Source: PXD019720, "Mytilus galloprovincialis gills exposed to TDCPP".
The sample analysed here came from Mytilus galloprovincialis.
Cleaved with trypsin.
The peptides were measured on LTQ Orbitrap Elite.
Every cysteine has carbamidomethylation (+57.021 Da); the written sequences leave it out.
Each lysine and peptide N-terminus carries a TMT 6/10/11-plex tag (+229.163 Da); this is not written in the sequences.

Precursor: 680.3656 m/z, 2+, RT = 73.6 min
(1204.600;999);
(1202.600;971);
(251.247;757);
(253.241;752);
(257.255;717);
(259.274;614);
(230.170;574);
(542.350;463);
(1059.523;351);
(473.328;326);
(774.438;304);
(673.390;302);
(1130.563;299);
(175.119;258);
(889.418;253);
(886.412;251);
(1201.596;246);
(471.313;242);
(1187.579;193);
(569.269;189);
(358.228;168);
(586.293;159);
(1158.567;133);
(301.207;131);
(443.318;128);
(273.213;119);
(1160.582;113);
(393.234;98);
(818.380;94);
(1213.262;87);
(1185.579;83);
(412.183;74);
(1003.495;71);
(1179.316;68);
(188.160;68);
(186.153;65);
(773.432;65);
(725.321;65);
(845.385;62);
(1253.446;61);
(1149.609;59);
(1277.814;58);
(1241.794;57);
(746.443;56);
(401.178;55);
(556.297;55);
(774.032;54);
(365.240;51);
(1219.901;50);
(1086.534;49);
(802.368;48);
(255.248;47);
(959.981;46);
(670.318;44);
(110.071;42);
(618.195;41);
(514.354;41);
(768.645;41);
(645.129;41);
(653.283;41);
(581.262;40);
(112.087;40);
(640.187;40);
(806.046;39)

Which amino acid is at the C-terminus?
It is arginine (R).

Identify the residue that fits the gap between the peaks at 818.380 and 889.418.
Observed 71.038, residue mass 71.037, matched to alanine (A).

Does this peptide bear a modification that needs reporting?
Modifications to report: none.

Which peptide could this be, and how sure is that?
AGIAMTPANER
Reliability: 99%

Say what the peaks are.
230.170 cleaved tag
542.350 b4
1059.523 y10
774.438 b6
673.390 b5
175.119 y1
889.418 y8
471.313 b3
569.269 y5-NH3
358.228 b2
586.293 y5
301.207 b1
443.318 a3
273.213 a1
818.380 y7
412.183 internal-PANE
746.443 a6
401.178 y3-NH3
670.318 y6-NH3
514.354 a4
112.087 imm(R-NH3)

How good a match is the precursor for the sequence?
The m/z should be 680.3662 in theory, so the error is -0.9 ppm.

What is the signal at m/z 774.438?
m/z 774.438 is b6: the first 6 residues (AGIAMT), charge 1+.

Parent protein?
EF-hand domain-containing family member C2 (MGAL_10B086786, A0A8B6FB46), residues 686 to 696; it is shared, with other genes numbering 1.

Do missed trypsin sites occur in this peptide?
The peptide contains none.